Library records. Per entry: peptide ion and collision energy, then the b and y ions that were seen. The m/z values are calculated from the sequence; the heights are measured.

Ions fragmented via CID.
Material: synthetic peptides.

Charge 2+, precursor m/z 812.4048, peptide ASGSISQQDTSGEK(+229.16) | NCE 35
pic 1208.596 intensité 999 (y_9)
pic 865.446 intensité 819 (y_6)
pic 993.505 intensité 809 (y_7)
pic 649.372 intensité 729 (y_4)
pic 376.276 intensité 629 (y_1)
pic 750.419 intensité 609 (y_5)
pic 562.340 intensité 589 (y_3)
pic 759.363 intensité 460 (b_8)
pic 1121.564 intensité 430 (y_8)
pic 661.344 intensité 330 (y_10^2)
pic 975.438 intensité 320 (b_10)
pic 733.370 intensité 310 (y_12^2)
pic 776.886 intensité 310 (y_13^2)
pic 1248.534 intensité 310 (b_13)
pic 874.390 intensité 200 (b_9)
pic 604.801 intensité 190 (y_9^2)
pic 704.859 intensité 150 (y_11^2)
pic 1062.470 intensité 150 (b_11)
pic 561.285 intensité 140 (y_8^2)
pic 631.305 intensité 130 (b_7)
pic 503.246 intensité 120 (b_6)
pic 505.318 intensité 120 (y_2)
pic 416.214 intensité 110 (b_5)
pic 1321.680 intensité 90 (y_10)
pic 497.256 intensité 20 (y_7^2)

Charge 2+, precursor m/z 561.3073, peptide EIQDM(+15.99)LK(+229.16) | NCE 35
pic 376.276 intensité 999 (y_1)
pic 440.244 intensité 500 (y_5^2)
pic 489.360 intensité 440 (y_2)
pic 751.422 intensité 280 (y_4)
pic 746.339 intensité 140 (b_6)
pic 636.395 intensité 120 (y_3)
pic 633.255 intensité 80 (b_5)
pic 496.786 intensité 70 (y_6^2)
pic 879.481 intensité 40 (y_5)
pic 371.193 intensité 30 (b_3)
pic 486.219 intensité 30 (b_4)
pic 243.134 intensité 10 (b_2)

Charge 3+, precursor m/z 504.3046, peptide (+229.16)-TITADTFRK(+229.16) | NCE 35
pic 390.750 intensité 999 (y_4^2)
pic 731.414 intensité 360 (b_5)
pic 376.276 intensité 80 (y_1)
pic 679.445 intensité 50 (y_3)
pic 331.218 intensité 30 (b_1)
pic 590.848 intensité 30 (y_8^2)
pic 444.302 intensité 20 (b_2)
pic 483.782 intensité 20 (y_6^2)
pic 534.306 intensité 20 (y_7^2)
pic 545.350 intensité 20 (b_3)
pic 568.319 intensité 20 (b_8^2)
pic 616.387 intensité 20 (b_4)
pic 832.461 intensité 20 (b_6)
pic 340.226 intensité 10 (y_3^2)
pic 448.264 intensité 10 (y_5^2)

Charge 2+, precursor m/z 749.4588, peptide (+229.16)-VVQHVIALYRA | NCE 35
pic 704.935 intensité 999 (b_10^2)
pic 706.425 intensité 529 (y_6)
pic 1169.679 intensité 480 (y_10)
pic 488.811 intensité 370 (b_7^2)
pic 942.552 intensité 370 (y_8)
pic 693.424 intensité 330 (b_4)
pic 1070.611 intensité 310 (y_9)
pic 556.366 intensité 280 (b_3)
pic 329.239 intensité 260 (b_1)
pic 792.493 intensité 260 (b_5)
pic 428.307 intensité 210 (b_2)
pic 905.577 intensité 180 (b_6)
pic 396.750 intensité 170 (b_5^2)
pic 593.341 intensité 170 (y_5)
pic 453.292 intensité 160 (b_6^2)
pic 805.493 intensité 140 (y_7)
pic 976.614 intensité 140 (b_7)
pic 545.353 intensité 130 (b_8^2)
pic 522.303 intensité 120 (y_4)
pic 1089.698 intensité 90 (b_8)
pic 626.884 intensité 70 (b_9^2)
pic 409.219 intensité 50 (y_3)
pic 585.343 intensité 50 (y_10^2)
pic 1252.761 intensité 50 (b_9)
pic 471.780 intensité 40 (y_8^2)
pic 246.156 intensité 20 (y_2)
pic 535.809 intensité 20 (y_9^2)

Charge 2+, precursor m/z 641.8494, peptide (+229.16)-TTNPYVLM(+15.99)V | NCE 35
pic 905.493 intensité 999 (b_6)
pic 1018.577 intensité 531 (b_7)
pic 378.206 intensité 421 (y_3)
pic 546.308 intensité 250 (b_3)
pic 265.122 intensité 219 (y_2)
pic 737.390 intensité 219 (y_6)
pic 806.425 intensité 203 (b_5)
pic 477.274 intensité 94 (y_4)
pic 432.266 intensité 16 (b_2)